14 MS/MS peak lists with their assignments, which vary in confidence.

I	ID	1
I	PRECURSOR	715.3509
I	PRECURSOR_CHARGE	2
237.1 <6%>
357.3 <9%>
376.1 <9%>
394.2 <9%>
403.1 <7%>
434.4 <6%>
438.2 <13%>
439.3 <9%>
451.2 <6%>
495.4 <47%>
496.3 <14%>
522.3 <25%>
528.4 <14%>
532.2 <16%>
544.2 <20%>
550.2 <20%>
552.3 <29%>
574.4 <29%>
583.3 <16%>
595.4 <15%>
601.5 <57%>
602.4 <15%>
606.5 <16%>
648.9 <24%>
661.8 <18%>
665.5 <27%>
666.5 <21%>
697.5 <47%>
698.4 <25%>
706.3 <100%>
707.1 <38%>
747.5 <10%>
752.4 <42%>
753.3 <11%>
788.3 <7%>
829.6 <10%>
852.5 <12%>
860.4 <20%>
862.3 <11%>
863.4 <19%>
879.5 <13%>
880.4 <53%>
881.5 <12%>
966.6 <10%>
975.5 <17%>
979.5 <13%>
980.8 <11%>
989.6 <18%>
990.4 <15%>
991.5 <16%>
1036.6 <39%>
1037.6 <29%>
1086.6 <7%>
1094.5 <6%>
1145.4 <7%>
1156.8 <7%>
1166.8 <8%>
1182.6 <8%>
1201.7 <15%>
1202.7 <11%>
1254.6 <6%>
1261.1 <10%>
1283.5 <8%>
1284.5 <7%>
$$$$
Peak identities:
237.1 a2
376.1 b3-H2O
394.2 b3
438.2 y3
451.2 b4
522.3 a5
532.2 b5-H2O
550.2 b5
552.3 y4
583.3 y10^2+
665.5 y5
706.3 parent-H2O^2+
752.4 y6
753.3 y6 M+1
860.4 b8-H2O
880.4 y7
881.5 y7 M+1
975.5 b9-NH3
979.5 y8
1036.6 y9
1037.6 y9 M+1
1182.6 b10
1283.5 b11
1284.5 b11 M+1
Ranking: {"YTEGVQSLNW(+3.99)TK": 0.90}
Chemical formula: C63H96N16O22 | Calculated mass: 1428.6885 Da | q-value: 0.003

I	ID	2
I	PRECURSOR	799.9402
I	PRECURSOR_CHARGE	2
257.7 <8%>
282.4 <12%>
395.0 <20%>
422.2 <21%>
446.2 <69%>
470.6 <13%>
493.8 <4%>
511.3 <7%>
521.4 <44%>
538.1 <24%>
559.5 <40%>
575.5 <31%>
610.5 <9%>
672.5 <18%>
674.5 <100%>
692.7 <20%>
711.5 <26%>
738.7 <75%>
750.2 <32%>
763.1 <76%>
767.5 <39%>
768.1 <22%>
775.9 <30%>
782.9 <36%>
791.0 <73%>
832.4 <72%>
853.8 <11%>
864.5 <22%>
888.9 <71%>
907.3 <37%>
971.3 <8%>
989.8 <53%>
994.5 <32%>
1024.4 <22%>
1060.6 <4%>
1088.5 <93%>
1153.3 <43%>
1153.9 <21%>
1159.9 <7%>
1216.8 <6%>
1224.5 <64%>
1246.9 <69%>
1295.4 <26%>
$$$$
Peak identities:
422.2 b4-H2O
446.2 y4
511.3 b5
575.5 y5
610.5 b6
674.5 y6
711.5 b7
791.0 parent-H2O^2+
888.9 y8
989.8 y9
1024.4 b10
1088.5 y10
1153.9 b11
1159.9 y11
1224.5 b12
1246.9 y12
Ranking: {"(+26.02)-QVVSAVTTLVEAAER": 0.90}
Calculated mass: 1597.8675 Da | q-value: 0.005

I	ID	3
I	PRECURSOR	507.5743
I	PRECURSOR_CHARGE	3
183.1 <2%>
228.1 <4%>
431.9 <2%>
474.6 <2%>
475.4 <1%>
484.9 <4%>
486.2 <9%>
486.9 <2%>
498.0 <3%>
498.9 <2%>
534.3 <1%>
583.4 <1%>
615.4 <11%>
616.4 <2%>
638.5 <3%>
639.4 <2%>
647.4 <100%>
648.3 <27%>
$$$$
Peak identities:
228.1 b2
474.6 y11^3+
638.5 y10-H2O^2+
647.4 y10^2+
Ranking: {"VKPEEMM(+31.99)DERPK": 0.20, "VKPEEM(+31.99)MDERPK": 0.15}
The doubt is over which residue is modified.

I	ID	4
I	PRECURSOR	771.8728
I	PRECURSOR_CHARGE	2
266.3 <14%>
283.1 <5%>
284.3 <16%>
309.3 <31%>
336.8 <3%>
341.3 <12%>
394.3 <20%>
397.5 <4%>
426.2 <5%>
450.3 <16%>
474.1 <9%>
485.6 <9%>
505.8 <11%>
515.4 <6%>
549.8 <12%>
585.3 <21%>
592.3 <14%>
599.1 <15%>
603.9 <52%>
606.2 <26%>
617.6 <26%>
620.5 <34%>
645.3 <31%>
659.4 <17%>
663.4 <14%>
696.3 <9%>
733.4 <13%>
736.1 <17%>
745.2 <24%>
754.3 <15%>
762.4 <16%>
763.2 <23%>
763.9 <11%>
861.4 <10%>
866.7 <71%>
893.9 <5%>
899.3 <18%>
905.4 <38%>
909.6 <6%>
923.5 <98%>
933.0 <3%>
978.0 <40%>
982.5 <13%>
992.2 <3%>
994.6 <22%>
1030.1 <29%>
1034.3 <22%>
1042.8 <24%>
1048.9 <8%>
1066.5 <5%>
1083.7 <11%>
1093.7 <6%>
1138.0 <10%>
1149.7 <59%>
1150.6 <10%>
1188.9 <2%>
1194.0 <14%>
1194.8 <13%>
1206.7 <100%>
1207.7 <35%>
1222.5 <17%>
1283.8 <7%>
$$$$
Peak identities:
309.3 a2
394.3 b3
450.3 y4
592.3 a5
603.9 y12^2+
620.5 b5
659.4 b6-H2O
763.2 parent-H2O^2+
866.7 y8
909.6 a8
923.5 y9
994.6 b9
1093.7 b10
1149.7 y11
1150.6 y11 M+1
1206.7 y12
1207.7 y12 M+1
1283.8 a12
Ranking: {"(+26.02)-FYGPEGPYGVFAGR": 0.80}

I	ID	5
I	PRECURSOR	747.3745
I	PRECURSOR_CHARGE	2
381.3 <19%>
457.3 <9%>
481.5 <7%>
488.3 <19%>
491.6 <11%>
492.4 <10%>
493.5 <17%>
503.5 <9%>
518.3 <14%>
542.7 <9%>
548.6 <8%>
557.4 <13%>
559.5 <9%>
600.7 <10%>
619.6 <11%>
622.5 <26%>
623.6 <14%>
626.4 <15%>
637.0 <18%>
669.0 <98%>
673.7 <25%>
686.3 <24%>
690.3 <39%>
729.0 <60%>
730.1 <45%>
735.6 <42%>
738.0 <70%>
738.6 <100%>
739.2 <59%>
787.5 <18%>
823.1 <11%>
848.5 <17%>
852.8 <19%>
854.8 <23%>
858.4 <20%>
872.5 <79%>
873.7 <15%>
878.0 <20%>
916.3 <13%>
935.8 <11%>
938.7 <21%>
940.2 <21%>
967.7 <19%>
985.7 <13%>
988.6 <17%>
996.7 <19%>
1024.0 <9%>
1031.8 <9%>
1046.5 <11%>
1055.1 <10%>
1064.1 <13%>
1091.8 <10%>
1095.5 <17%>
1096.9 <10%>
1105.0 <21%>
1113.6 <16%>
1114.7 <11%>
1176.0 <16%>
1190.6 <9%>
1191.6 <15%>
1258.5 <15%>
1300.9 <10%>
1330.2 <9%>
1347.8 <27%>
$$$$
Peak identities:
381.3 y3
488.3 b4
622.5 y5
623.6 y5 M+1
626.4 b5-H2O
669.0 y11^2+
738.6 parent-H2O^2+
872.5 b7
985.7 b8
988.6 y8-H2O
1095.5 b9-H2O
1113.6 b9
1114.7 b9 M+1
1347.8 b11
Ranking: {"(+42.01)-DC(+57.02)LGRLDLQYAK": 0.85}
Chemical formula: C64H104N18O21S | Calculated mass: 1492.7344 Da | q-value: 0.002

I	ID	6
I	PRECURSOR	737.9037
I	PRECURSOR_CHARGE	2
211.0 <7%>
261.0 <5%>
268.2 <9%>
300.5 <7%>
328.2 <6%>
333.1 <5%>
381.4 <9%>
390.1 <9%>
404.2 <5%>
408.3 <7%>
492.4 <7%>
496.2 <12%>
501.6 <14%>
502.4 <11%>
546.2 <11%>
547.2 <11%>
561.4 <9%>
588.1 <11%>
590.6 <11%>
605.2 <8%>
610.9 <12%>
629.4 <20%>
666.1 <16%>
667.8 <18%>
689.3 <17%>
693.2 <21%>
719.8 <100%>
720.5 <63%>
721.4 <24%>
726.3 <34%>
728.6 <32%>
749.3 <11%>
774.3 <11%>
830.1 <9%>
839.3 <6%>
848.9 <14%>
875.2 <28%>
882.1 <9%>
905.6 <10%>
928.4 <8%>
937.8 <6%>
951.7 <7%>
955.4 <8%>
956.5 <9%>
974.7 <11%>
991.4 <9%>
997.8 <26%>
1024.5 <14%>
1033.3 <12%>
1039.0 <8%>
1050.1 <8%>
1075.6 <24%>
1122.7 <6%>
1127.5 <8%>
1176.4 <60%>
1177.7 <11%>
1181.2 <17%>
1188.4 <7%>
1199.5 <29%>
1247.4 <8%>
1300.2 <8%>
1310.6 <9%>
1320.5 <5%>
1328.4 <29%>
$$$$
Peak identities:
211.0 b2-NH3
728.6 parent-H2O^2+
774.3 y6
830.1 b8
875.2 y7
955.4 b9-H2O
1075.6 y9
1176.4 y10
1199.5 b11
1247.4 y11
1310.6 b12-H2O
1328.4 b12
Ranking: {"NLATTVTEE(+14.02)ILEK": 0.55, "NLATTVTE(+14.02)EILEK": 0.35}
The doubt is over which residue is modified.

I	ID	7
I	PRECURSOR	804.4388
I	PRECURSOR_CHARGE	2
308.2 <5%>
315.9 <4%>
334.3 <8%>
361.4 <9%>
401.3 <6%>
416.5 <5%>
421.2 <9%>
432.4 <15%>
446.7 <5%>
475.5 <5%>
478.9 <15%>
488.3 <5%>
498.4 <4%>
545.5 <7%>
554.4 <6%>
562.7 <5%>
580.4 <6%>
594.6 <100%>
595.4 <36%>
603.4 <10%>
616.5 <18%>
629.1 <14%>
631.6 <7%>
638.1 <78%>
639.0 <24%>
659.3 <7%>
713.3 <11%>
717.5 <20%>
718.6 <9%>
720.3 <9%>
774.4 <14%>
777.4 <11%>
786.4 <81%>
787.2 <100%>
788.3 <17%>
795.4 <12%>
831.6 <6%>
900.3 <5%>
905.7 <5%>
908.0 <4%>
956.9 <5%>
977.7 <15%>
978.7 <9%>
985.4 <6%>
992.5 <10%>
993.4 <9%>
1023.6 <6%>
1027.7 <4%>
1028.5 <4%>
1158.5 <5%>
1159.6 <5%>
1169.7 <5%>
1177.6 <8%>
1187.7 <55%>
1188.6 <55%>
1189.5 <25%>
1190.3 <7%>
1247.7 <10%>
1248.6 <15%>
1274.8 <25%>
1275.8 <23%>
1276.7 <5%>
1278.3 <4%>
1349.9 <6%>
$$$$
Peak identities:
334.3 b3
361.4 y3
421.2 b4
432.4 y4
545.5 y5
594.6 y11^2+
603.4 a6
616.5 y6
629.1 y12-H2O^2+
638.1 y12^2+
717.5 y7
718.6 y7 M+1
795.4 parent-H2O^2+
977.7 y9
978.7 y9 M+1
992.5 b9
1158.5 b11-H2O
1169.7 y11-H2O
1187.7 y11
1247.7 b12
1274.8 y12
1275.8 y12 M+1
Ranking: {"(+42.01)-AGYSPIM(+15.99)LTALATLK": 0.80}

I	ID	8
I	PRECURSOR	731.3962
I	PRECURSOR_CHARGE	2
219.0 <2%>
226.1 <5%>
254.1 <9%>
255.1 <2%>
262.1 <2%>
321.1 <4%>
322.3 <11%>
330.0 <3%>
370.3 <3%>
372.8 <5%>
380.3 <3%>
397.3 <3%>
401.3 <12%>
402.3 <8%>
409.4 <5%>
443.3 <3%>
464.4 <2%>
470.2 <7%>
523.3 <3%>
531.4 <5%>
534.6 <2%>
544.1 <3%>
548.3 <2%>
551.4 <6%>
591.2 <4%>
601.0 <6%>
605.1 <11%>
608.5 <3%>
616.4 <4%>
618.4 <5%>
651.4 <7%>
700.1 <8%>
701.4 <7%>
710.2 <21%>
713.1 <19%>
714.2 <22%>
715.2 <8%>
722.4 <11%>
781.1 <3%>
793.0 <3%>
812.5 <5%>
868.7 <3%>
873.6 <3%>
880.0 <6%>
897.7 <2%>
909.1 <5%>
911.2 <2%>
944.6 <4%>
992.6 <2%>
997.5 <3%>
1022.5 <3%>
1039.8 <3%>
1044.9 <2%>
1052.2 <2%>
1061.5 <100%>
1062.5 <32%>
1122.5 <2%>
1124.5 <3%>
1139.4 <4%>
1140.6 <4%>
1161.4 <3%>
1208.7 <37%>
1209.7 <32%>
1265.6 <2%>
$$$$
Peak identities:
226.1 a2
254.1 b2
322.3 y2
401.3 b3
464.4 y4
470.2 a4
531.4 y10^2+
551.4 y5
605.1 y11^2+
722.4 parent-H2O^2+
812.5 b7
1061.5 y10
1062.5 y10 M+1
1140.6 b11
1208.7 y11
1209.7 y11 M+1
Ranking: {"(+26.02)-NIFPSNLVSAAFR": 0.90}
Calculated mass: 1460.7776 Da | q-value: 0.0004

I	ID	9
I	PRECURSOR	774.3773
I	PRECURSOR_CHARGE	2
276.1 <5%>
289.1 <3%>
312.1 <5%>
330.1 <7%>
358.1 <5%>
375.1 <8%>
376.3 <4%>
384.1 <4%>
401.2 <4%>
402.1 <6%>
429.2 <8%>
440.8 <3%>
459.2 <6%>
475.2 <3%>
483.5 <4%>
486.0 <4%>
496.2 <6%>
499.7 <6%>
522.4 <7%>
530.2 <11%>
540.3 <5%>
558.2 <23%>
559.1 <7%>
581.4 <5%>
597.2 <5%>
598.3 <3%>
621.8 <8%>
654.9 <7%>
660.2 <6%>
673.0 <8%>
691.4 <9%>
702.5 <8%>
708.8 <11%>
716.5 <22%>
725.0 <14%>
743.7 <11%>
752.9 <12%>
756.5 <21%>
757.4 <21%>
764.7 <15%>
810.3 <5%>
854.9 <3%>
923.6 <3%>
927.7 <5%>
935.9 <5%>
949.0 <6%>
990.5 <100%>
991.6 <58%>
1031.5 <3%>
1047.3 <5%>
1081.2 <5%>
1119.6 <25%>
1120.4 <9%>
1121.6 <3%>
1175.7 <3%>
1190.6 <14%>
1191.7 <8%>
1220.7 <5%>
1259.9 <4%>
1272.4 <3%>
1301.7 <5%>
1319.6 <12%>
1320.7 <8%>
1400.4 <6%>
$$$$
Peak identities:
276.1 y2
330.1 a3
358.1 b3
375.1 y3
401.2 a4
429.2 b4
530.2 a5
540.3 b5-H2O
558.2 b5
559.1 b5 M+1
725.0 y12^2+
990.5 y8
991.6 y8 M+1
1119.6 y9
1190.6 y10
1191.7 y10 M+1
1301.7 y11-H2O
1319.6 y11
1320.7 y11 M+1
Ranking: {"VEEAEPEE(+14.02)FVVEK": 0.75, "VEEAEPE(+14.02)EFVVEK": 0.10}
The doubt is over which residue is modified.

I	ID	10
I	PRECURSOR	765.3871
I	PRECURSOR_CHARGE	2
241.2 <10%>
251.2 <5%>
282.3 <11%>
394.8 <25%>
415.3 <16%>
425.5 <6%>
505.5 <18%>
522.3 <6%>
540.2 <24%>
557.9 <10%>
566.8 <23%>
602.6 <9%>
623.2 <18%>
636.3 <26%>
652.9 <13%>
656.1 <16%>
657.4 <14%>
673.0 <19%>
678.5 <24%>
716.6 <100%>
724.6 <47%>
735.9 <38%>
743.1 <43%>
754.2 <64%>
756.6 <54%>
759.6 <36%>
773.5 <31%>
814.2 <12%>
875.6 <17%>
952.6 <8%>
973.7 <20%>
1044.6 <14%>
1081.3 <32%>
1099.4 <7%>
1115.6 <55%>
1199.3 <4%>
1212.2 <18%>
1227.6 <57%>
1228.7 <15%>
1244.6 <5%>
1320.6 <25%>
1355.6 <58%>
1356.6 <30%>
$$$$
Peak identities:
415.3 b3
540.2 b5-NH3
623.2 y11^2+
678.5 b12^2+ or y12-H2O^2+
756.6 parent-H2O^2+
759.6 y6
952.6 b9-H2O
973.7 y8
1044.6 y9
1099.4 b10
1115.6 y10
1227.6 b11
1228.7 b11 M+1
1244.6 y11
1355.6 b12
1356.6 b12 M+1
Ranking: {"REEAAVDAQQ(+0.98)QKR": 0.60, "REEAAVDAQ(+0.98)QQKR": 0.20, "REEAAVDAQQQ(+0.98)KR": 0.10}
The doubt is over which residue is modified.

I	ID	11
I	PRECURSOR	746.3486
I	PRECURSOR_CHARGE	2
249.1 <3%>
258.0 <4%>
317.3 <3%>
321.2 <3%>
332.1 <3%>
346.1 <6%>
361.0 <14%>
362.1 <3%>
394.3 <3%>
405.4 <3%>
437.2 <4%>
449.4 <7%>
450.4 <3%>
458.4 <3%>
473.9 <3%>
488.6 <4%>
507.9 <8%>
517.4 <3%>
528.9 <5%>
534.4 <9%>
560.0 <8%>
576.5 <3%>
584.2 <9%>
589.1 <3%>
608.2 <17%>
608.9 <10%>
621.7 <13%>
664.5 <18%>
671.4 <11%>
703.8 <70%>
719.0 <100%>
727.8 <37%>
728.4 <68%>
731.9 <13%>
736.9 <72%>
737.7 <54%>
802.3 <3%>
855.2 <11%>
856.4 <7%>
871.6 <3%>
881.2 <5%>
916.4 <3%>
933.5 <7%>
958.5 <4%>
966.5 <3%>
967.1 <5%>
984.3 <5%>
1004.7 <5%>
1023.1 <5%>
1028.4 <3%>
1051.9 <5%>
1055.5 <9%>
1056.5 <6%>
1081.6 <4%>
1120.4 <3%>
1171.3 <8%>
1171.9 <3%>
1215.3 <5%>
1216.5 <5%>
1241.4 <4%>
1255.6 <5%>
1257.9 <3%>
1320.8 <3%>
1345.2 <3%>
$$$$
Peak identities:
249.1 a2
321.2 y3
437.2 b3
507.9 b4
534.4 y5
608.2 y11^2+
671.4 y6
736.9 parent-H2O^2+
855.2 y8
966.5 y9-H2O
984.3 y9
1055.5 y10
1056.5 y10 M+1
1171.3 b10
1241.4 b11-NH3
Ranking: {"(+26.02)-SYC(+57.02)AEIAHNVSSK": 0.75}

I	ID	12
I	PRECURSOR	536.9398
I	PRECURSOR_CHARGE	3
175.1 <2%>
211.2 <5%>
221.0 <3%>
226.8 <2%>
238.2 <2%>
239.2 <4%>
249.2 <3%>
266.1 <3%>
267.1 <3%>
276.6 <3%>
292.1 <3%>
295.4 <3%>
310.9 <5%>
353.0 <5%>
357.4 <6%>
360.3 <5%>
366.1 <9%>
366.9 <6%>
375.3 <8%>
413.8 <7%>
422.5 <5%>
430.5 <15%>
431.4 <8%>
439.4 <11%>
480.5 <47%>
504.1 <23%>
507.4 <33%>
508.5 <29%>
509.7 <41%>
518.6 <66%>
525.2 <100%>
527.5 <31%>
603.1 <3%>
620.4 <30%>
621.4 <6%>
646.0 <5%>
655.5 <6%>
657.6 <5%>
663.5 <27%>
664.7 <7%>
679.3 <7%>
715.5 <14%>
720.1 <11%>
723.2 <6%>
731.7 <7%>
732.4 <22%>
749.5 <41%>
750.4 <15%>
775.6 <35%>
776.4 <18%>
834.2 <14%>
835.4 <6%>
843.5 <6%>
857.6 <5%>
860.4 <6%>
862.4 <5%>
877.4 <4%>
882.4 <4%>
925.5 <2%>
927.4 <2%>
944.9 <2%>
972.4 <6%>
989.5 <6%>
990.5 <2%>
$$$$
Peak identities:
266.1 b2-H2O
360.3 y3
375.3 y6^2+
430.5 y7-H2O^2+ or b6^2+
439.4 y7^2+
480.5 y11^3+
507.4 y4
620.4 y5
621.4 y5 M+1
663.5 y10^2+
715.5 b5-NH3
720.1 y11^2+
732.4 b5
749.5 y6
750.4 y6 M+1
860.4 b6
877.4 y7
989.5 b7
990.5 b7 M+1
Ranking: {"(+42.01)-QLREYQELM(+15.99)NVK": 0.65}

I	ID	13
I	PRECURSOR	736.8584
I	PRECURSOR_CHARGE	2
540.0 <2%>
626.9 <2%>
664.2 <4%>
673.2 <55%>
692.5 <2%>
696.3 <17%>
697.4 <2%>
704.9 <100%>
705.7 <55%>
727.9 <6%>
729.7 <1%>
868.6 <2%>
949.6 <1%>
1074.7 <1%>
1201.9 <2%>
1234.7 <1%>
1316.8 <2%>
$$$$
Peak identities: no ion series assigned
Ranking: unassigned

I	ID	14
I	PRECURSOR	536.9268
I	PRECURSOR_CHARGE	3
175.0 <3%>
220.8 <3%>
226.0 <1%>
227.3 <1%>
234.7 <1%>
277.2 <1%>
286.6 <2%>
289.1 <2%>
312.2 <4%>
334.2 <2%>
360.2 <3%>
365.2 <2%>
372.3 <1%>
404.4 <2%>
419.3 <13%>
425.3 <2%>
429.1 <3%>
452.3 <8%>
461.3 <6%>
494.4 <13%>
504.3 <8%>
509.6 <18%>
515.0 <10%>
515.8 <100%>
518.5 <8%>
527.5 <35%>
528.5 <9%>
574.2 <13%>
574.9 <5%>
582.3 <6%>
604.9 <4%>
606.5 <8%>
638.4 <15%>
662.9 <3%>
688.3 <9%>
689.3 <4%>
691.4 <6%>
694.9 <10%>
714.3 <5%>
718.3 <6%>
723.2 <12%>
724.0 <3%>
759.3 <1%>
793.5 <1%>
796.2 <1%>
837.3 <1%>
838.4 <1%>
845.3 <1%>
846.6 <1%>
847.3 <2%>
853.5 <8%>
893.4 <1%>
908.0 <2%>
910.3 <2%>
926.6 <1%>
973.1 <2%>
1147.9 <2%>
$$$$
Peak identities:
175.0 y1
312.2 y2
461.3 y6^2+
574.2 y8^2+
638.4 y9^2+
688.3 b6
689.3 b6 M+1
694.9 y10^2+
714.3 y11-H2O^2+
723.2 y11^2+
Ranking: {"YGIKPEWM(+31.99)M(+15.99)IHR": 0.40, "YGIKPEW(+31.99)MM(+15.99)IHR": 0.35, "YGIKPEW(+31.99)M(+15.99)MIHR": 0.10}
The doubt is over which residue is modified.

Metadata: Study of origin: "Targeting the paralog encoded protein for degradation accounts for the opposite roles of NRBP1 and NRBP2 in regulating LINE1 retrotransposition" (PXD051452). The sample was obtained from Homo sapiens. Digestion: trypsin. The fragment scans are low resolution (about ±0.5 m/z).